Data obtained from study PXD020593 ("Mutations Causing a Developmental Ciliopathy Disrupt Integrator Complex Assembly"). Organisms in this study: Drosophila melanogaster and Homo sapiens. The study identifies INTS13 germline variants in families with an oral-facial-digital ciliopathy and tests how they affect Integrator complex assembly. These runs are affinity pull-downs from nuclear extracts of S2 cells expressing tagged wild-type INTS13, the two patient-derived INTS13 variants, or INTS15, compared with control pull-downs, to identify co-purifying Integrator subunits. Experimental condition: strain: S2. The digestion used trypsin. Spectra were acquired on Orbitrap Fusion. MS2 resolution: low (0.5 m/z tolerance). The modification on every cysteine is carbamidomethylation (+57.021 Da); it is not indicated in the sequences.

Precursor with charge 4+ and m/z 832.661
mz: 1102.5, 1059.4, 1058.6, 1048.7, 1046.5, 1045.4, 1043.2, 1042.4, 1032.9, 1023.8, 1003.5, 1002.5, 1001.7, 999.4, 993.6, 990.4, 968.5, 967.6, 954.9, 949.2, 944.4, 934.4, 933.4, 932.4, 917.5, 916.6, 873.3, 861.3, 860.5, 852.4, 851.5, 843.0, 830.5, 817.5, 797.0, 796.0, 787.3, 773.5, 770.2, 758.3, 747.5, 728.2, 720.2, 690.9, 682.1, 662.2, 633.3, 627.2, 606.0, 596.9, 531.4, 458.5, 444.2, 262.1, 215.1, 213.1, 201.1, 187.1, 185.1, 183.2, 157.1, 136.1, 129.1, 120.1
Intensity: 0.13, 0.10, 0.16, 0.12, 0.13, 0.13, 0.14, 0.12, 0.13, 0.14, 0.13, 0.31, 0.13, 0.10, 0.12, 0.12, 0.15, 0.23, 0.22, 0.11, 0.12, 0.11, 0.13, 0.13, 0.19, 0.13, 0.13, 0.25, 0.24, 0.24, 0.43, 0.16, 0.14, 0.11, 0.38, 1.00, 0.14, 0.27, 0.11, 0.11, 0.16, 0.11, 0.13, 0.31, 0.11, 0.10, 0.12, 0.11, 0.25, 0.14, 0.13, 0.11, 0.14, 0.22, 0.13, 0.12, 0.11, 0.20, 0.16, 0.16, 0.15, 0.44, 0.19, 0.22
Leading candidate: LDKFELDALGYETIEPIGGSHSNITSMFSR (confident, 99%)
Modifications: none
Molecular formula: C147H227N37O49S
Matched intensity: 39%
Bonds covered: 12 of 29
Source protein: ADP-ribosylation factor GTPase activating protein 3, isoform H (ArfGAP3, A8JNX0)
Protein's organism: Drosophila melanogaster
Neutral mass: 3326.615 Da
Order not fixed by the main ion series: L1-E5, L6-D7, L9-G10, Y11-E12, T13-E15, G18-H21, S22-I24, S26-F28, S29-R30
Fragment assignments: F immonium 120.1, Y immonium 136.1, y1-H2O 157.1, a2 201.1, y2 262.1, y5 627.2, b5 633.3, y13²⁺ 690.9, y6 728.2, y14²⁺ 747.5, y15²⁺ 796.0, y16-H2O²⁺ 851.5, y16²⁺ or b15-H2O²⁺ 860.5, b7 861.3, b8 932.4, y18²⁺ 967.6, y9 1042.4, b10 1102.5